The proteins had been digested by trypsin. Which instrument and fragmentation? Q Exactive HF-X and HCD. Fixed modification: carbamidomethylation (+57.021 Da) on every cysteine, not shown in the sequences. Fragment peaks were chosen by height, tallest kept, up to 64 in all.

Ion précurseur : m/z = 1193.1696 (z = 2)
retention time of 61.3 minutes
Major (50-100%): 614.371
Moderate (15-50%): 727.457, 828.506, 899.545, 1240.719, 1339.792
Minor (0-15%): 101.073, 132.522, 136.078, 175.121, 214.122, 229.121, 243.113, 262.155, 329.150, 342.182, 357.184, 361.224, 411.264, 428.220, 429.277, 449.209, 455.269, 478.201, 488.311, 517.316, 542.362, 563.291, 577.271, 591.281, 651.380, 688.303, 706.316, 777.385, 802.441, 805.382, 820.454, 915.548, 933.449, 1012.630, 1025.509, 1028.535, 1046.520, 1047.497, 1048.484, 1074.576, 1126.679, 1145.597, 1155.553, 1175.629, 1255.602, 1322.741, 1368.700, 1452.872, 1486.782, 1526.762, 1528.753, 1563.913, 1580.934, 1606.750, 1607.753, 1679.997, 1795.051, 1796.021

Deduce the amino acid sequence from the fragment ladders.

The precursor, m/z 1193.1696 with charge state 2+, has neutral mass 2384.325 Da.

From a start of water plus a proton (19.018), the y ions read from the C-terminal end:
y1 175.121: +156.103 = R
y2 262.155: +87.034 = S
y3 361.224: +99.069 = V
y ion 517.316: +156.092 = a gap that could be R, or G + V
y ion 614.371: +97.055 = P
y ion 727.457: +113.086 = L/I
y ion 828.506: +101.049 = T
y ion 899.545: +71.039 = A
y ion 1012.630: +113.085 = L/I
y ion 1126.679: +114.049 = N
y ion 1240.719: +114.040 = N
y ion 1339.792: +99.073 = V
y ion 1452.872: +113.080 = L/I
y ion 1580.934: +128.062 = Q
y ion 1679.997: +99.063 = V
What remains between the final y ion and the whole peptide (MH+)? 705.33 = a stretch of undetermined residues

b series read N-terminus first; origin at a proton (1.007):
b2 229.121: +228.114 = a gap that could be D + L/I, or E + V
b3 357.184: +128.063 = Q
b4 428.220: +71.036 = A
b5 591.281: +163.061 = Y
b6 706.316: +115.035 = D
b7 805.382: +99.066 = V
b8 933.449: +128.067 = Q
b9 1046.520: +113.071 = L/I
b10 1145.597: +99.077 = V
b ion 1486.782: +341.185 = a stretch of undetermined residues

What the steps support is [228.114 Da]QAYDVQLVNNLATLP[156.092 Da]VSR; they leave the rest open. L is written for L/I.

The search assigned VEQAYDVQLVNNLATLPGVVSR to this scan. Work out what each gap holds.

VE weighs 228.111, for the gap of 228.114.
GV weighs 156.090, for the gap of 156.092.
The whole peptide comes to 2384.270 Da, against 2384.325 measured.

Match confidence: probable, 90%
Marked peaks:
614.371 y6
1240.719 y12
1339.792 y13
727.457 y7
899.545 y9
828.506 y8
361.224 y3
342.182 internal NNL
1580.934 y15
1452.872 y14
1046.520 b9
262.155 y2
706.316 b6
428.220 b4
805.382 b7
1126.679 y11
357.184 b3
1012.630 y10
1795.051 y17
101.073 imm Q
591.281 b5
1145.597 b10
175.121 y1
688.303 b6-H2O
933.449 b8
1563.913 y15-NH3
517.316 y5
229.121 b2
777.385 a7
563.291 a5
1679.997 y16
455.269 internal QLVN
1486.782 b13
214.122 internal VN
136.078 imm Y
478.201 internal QAYD
449.209 internal AYDV
329.150 internal EQA